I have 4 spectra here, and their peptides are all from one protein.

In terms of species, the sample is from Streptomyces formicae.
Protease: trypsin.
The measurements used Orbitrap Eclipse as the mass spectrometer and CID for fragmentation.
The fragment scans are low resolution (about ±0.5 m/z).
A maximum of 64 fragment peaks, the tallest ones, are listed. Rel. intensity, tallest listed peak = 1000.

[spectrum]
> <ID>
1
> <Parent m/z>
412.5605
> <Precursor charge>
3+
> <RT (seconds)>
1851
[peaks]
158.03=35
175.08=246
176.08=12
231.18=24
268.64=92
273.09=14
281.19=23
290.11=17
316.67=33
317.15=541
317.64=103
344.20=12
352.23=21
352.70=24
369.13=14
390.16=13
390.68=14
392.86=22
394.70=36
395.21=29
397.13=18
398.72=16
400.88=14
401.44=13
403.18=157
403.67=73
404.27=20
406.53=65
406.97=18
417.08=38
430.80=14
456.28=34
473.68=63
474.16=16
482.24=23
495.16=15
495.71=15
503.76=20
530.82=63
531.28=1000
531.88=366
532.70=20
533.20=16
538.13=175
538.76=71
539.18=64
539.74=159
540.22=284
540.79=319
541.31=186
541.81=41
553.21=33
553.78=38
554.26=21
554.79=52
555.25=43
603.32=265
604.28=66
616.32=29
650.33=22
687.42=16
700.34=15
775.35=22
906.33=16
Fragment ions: 158.03: y1-17, 175.08: y1, 231.18: b1^2, 317.15: b3^2, 352.70: b4^2, 403.18: y3, 473.68: b6^2, 531.28: b7^2, 603.32: y5, 604.28: y5+i, 616.32: b3-17, 775.35: y7
Rank 1: (tmtpro)-RGDAEIDR
Match confidence: high

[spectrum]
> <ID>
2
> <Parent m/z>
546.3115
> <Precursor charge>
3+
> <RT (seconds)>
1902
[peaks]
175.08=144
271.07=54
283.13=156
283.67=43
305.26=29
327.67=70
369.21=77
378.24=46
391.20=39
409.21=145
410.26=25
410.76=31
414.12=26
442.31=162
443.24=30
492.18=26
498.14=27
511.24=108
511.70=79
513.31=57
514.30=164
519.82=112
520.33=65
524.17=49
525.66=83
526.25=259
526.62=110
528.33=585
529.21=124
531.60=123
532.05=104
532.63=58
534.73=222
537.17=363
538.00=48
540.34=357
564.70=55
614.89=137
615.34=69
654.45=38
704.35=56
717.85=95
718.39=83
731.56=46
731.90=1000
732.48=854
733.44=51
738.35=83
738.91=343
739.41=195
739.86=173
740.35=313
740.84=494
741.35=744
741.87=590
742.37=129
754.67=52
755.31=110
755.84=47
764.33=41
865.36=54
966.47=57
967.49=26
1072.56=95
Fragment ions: 175.08: y1, 283.13: y4^2, 327.67: b3^2, 378.24: b4^2, 409.21: y3, 410.26: y3+i, 442.31: b1, 443.24: b1+i, 492.18: y8^2, 513.31: a2, 537.17: b7^2, 540.34: prec-18^3, 614.89: b8^2, 654.45: b3, 731.90: b10^2, 755.31: b4, 764.33: y6-17, 865.36: y7-17, 966.47: y8-17, 967.49: y8-17+i, 1072.56: b7
Rank 1: (tmtpro)-HVLTTSERPHR
Match confidence: high

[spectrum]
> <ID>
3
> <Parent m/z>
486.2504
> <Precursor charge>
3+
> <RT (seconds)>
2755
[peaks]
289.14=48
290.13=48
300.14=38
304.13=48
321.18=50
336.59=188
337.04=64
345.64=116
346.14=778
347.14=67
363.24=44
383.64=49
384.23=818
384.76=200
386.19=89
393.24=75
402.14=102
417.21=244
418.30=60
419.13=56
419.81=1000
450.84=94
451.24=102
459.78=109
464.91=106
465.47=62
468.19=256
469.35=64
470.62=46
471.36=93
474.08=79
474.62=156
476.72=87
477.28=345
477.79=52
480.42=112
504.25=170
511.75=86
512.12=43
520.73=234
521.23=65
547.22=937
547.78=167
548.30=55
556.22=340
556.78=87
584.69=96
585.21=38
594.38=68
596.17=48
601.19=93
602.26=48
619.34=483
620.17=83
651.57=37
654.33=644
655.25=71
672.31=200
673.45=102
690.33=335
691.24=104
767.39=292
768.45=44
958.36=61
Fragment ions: 289.14: y2, 336.59: y7-18^2, 345.64: y7^2, 346.14: y3, 384.23: b4^2, 402.14: y8^2, 417.21: y4, 418.30: y4+i, 419.81: b5^2, 468.19: b6-18^2, 477.28: b6^2, 480.42: prec-18^3, 504.25: y5, 511.75: b7-18^2, 520.73: b7^2, 547.22: b8-18^2, 556.22: b8^2, 584.69: b9^2, 619.34: y6, 620.17: y6+i, 654.33: b3, 655.25: b3+i, 672.31: y7-18, 673.45: y7-18+i, 690.33: y7, 691.24: y7+i, 767.39: b4, 768.45: b4+i
Rank 1: (tmtpro)-DAYIADSAGNR
Match confidence: high

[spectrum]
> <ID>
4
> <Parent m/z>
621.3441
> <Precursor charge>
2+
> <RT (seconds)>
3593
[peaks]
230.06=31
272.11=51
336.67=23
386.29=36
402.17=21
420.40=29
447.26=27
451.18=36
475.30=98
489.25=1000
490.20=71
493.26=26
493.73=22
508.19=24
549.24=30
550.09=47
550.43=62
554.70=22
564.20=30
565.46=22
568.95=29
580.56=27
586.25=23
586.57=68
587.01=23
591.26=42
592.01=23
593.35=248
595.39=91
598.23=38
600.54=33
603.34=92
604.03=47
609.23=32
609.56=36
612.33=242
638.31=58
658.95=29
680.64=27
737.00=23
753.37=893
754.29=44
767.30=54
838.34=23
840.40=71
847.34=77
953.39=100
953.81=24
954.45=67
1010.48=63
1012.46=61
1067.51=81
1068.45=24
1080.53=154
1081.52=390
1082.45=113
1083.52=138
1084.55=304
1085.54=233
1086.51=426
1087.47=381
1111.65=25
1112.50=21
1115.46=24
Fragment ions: 272.11: y3-17, 402.17: y4, 447.26: a2, 475.30: b2, 489.25: y5, 490.20: y5+i, 586.25: y6-18, 612.33: prec-18^2, 638.31: b3, 753.37: b4, 754.29: b4+i, 767.30: y7, 840.40: b5, 953.39: b6, 1010.48: b7, 1067.51: b8, 1068.45: b8+i
Rank 1: (tmtpro)-GLYDSLGGR
Match confidence: high

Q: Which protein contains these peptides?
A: Protein containing aminopeptidase domain (KY5_0152c, A0A291Q0F9).

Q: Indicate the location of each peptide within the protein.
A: DAYIADSAGNR (64-74), RGDAEIDR (256-263), HVLTTSERPHR (267-277), GLYDSLGGR (364-372).

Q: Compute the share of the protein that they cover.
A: Sequence coverage is 9% (39 of 424 residues).